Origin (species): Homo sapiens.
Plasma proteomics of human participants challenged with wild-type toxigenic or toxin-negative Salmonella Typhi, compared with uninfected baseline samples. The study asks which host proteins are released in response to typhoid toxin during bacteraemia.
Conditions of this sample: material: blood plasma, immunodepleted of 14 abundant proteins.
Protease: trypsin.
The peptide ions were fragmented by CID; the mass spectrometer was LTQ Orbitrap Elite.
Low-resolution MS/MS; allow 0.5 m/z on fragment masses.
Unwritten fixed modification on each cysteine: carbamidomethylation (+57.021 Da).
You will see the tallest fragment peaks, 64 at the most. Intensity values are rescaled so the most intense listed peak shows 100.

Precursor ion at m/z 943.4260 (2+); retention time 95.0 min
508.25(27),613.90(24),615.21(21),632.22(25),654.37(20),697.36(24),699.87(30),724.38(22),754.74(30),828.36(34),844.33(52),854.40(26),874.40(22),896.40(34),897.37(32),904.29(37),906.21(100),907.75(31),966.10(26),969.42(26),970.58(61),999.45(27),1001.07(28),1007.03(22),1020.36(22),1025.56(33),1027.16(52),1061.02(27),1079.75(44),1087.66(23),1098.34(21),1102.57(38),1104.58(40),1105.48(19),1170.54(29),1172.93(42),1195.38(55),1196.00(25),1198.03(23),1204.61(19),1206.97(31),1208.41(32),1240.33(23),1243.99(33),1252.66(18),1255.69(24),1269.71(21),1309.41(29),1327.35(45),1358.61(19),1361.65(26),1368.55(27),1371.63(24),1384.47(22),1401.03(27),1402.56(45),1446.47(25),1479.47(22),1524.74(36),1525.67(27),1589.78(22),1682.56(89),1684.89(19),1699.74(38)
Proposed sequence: AACAQLNDFLQEYGTQG
Conf.: 85%
Could also be: anything else (prob. 15%)
Modifications: only the fixed ones
Calculated mass: 1884.8312 Da
Backbone bonds with an ion: 8 of 16
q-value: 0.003
Explained peaks:
508.25 y5-NH3
615.21 b6
654.37 y6
844.33 b8
1104.58 b10
1105.48 b10 isotope
1204.61 a11
1361.65 b12
1384.47 y12
1524.74 b13
1525.67 b13 isotope
1682.56 b15